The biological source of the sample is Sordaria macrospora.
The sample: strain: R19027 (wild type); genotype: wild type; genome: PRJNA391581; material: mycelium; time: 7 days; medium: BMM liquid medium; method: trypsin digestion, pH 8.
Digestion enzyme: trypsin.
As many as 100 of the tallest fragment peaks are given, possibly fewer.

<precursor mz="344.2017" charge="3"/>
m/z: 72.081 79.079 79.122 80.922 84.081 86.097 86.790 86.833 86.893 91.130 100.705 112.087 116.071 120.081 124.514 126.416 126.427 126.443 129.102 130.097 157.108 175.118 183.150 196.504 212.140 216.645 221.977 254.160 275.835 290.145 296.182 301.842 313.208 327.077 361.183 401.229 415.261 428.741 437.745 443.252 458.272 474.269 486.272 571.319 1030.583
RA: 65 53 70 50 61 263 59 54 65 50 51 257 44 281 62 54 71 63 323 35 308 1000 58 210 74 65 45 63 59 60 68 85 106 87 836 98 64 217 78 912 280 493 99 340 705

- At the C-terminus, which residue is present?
  R (arginine).

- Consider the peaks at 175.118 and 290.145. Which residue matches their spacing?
  Here the gap is 115.027, a match for aspartate (D) with its residue mass of 115.027.

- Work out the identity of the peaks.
    175.118 y1 +R
  290.145 y2 +D
  361.183 y3 +A
  474.269 y4 +L
  571.319 y5 +P
  437.745 y7^2 +RF
  313.208 b2 +RR
  157.108 b2^2
  428.741 b7^2
  296.182 b2-17
  443.252 b3-17
  1030.583 parent
  401.229 int(RFP)
  86.097 Imm-L/I
  112.087 Imm-R-17
  120.081 Imm-F

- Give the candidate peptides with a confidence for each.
  RRFPLADR
Conf.: high
Not ruled out: none in contention